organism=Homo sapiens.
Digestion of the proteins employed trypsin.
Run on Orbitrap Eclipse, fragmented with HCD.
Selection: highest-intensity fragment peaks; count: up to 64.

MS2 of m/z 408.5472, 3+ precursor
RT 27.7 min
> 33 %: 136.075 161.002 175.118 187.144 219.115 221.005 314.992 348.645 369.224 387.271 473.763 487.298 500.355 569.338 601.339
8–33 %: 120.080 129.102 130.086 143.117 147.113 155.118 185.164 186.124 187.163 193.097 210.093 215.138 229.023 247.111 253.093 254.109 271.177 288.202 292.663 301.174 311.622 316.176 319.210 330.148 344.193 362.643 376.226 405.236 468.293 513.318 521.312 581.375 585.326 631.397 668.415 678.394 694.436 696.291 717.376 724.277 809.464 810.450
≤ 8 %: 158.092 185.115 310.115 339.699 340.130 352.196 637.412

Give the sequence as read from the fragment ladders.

Neutral precursor mass: 1222.620 Da, from m/z 408.5472 at charge 3+.

y ladder, read from the C-terminal end, beginning with water plus a proton (19.018):
y1 175.118: +156.100 = R
y2 288.202: +113.084 = L/I
y3 387.271: +99.069 = V
y4 500.355: +113.084 = L/I
y5 637.412: +137.057 = H
y6 694.436: +57.024 = G
y7 809.464: +115.028 = D
Step from the final y ion to the whole peptide (MH+): 414.16 = a gap (residues unknown)

Combined: {414.16}DGHLVLR. These steps give only the mass of each gap. Any L could be I.

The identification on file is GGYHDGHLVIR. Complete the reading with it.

- GGYH: calculated 414.165, observed 414.16
Peptide mass: 1222.621 Da (calculated).

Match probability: 99%
Fragment matches:
- 175.118: y1
- 288.202: y2
- 387.271: y3
- 500.355: y4
- 637.412: y5
- 319.210: y5 2+
- 694.436: y6
- 809.464: y7
- 405.236: y7 2+
- 473.763: y8 2+
- 316.176: y8 3+
- 724.277: b7
- 362.643: b7 2+
- 158.092: y1-NH3
- 271.177: y2-NH3
- 310.115: HDG internal
- 136.075: Imm-Y